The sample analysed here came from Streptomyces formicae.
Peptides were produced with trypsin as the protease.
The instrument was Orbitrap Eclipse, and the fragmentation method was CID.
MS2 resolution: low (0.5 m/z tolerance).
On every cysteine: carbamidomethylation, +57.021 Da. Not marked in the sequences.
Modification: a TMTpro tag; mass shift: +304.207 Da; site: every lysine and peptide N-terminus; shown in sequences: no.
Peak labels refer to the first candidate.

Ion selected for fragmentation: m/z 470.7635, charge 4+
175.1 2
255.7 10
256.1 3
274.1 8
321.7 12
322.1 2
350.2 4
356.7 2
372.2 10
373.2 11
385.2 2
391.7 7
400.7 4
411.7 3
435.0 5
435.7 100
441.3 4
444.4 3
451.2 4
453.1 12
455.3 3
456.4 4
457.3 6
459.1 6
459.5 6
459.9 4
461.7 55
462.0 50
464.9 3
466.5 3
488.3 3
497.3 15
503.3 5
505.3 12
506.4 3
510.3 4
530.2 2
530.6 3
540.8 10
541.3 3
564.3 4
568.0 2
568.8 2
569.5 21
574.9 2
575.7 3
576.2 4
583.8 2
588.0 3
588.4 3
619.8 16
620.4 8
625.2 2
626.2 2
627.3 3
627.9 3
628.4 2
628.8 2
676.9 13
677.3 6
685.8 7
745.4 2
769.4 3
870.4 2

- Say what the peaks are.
  y1 +R at 175.1, y2 +V at 274.1, y3 +V at 373.2, y4 +H at 510.3, y4++ at 255.7, y5 +D at 625.2, y7 +GS at 769.4, y8 +T at 870.4, y8++ at 435.7, y10++ +PL at 540.8, y12++ +TG at 619.8, b2 +TV at 505.3, b3++ +H at 321.7, b4++ +T at 372.2, b11-H2O++ at 676.9, y11++ or b14+++ at 569.5, b2 iso1 at 506.4

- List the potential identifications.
  TVHTGPLTGSDHVVR [99%]